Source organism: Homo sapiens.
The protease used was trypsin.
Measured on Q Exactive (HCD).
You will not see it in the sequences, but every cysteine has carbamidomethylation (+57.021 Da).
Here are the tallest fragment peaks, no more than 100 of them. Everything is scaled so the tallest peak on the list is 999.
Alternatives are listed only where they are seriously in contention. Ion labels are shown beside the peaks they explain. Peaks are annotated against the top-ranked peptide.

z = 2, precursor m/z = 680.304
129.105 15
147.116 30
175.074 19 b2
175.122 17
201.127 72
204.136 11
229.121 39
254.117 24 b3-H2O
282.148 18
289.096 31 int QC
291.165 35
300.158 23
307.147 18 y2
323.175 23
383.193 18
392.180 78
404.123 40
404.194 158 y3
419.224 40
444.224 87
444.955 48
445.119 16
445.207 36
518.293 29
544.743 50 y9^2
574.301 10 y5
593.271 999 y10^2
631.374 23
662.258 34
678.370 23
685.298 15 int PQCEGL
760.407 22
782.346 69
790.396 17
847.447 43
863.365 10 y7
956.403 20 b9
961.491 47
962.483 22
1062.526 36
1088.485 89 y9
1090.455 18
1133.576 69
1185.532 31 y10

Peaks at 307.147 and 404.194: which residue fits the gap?
Between the peaks lies a gap of 97.047, matching proline (P), for which the residue mass is 97.053.

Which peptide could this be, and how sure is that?
SSPPQCEGLPCK
ID confidence: 0.99

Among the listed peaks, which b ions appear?
b2 and b9.